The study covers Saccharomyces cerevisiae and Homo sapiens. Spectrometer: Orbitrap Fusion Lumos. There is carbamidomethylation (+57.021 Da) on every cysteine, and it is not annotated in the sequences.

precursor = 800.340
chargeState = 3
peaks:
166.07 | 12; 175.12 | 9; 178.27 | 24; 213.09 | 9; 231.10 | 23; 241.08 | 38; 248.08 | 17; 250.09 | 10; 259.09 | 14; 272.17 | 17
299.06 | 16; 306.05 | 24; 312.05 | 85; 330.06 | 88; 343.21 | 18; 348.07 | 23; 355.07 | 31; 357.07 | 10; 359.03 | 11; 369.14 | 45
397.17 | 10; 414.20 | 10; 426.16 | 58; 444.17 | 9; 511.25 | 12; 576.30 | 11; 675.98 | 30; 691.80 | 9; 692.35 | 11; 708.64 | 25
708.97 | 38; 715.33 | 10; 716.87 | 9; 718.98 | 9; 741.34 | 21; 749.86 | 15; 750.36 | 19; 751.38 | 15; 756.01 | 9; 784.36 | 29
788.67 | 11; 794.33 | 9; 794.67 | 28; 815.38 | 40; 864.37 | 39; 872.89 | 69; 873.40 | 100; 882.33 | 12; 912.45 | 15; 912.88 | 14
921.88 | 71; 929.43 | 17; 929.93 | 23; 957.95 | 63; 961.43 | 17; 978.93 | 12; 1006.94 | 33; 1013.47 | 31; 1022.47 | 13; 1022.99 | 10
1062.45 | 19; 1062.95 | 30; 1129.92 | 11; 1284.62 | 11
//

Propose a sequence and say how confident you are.
EEQGIDMDVDEKKS(+79.97)NEEAPR (near certain, 99%)

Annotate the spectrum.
{"175.12": "y1", "231.10": "a2", "241.08": "b2-H2O", "259.09": "b2", "272.17": "y2", "343.21": "y3", "369.14": "b3-H2O", "414.20": "QGID internal", "426.16": "b4-H2O", "444.17": "b4", "691.80": "y11^2+", "692.35": "y12-H3PO4^2+", "715.33": "y6", "741.34": "y12^2+", "749.86": "y13-H3PO4^2+", "750.36": "y13-H3PO4^2+ 13C", "784.36": "y7-H3PO4", "794.33": "prec-H2O^3+", "794.67": "prec-NH3^3+", "815.38": "y14-H3PO4^2+", "864.37": "y14^2+", "872.89": "y15-H3PO4^2+", "873.40": "y15-H3PO4^2+ 13C", "882.33": "y7", "912.45": "y8-H3PO4", "912.88": "y15-H2O^2+", "921.88": "y15^2+", "929.43": "y16-H3PO4^2+", "929.93": "y16-H3PO4^2+ 13C", "957.95": "y17-H3PO4^2+", "1006.94": "y17^2+", "1062.45": "y18-NH3^2+", "1062.95": "y18-NH3^2+ 13C", "1284.62": "y11-H3PO4"}

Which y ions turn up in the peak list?
y1, y2, y3, y6, y7, y11, y12, y14, y15 and y17.